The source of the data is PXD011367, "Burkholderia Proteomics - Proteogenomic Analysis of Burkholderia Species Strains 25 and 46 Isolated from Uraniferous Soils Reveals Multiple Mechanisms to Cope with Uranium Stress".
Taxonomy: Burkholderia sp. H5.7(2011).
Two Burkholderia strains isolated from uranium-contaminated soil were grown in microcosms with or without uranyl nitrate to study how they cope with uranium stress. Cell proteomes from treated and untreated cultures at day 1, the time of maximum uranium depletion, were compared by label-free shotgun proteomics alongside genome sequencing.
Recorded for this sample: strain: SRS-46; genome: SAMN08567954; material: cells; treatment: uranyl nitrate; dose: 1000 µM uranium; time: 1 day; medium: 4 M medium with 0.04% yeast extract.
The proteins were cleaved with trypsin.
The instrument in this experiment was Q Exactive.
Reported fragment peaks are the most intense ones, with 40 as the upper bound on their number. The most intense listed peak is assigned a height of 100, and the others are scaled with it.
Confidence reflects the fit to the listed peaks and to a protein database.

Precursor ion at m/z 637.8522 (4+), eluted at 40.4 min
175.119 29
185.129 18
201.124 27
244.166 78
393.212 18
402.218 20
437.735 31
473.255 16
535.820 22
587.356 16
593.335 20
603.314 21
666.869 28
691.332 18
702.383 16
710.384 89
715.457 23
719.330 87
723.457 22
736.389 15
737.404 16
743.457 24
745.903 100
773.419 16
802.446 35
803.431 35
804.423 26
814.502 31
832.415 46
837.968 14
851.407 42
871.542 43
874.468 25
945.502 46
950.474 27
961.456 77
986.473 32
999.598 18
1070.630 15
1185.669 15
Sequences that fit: {"VTSKGGTTAAALASFDAQGVKEAIVR": "99%"}
PTMs: none
Precursor mass error: +5.5 ppm
Cleavages seen: 14 of 25
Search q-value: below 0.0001
Residues the ladder does not order: V1-T2, S3-A9, G19-V20, E22-V25
Matched peaks: 175.119 = y1, 185.129 = AL internal, 201.124 = b2, 393.212 = b9-H2O(2+), 402.218 = b9(2+), 437.735 = b10(2+), 473.255 = b11(2+), 535.820 = y10(2+), 587.356 = y5, 593.335 = y11(2+), 666.869 = y12(2+), 710.384 = y13(2+), 715.457 = y6, 745.903 = y14(2+), 802.446 = y15(2+), 803.431 = b9, 837.968 = y16(2+), 871.542 = y8, 874.468 = b10, 945.502 = b11, 999.598 = y9, 1070.630 = y10, 1185.669 = y11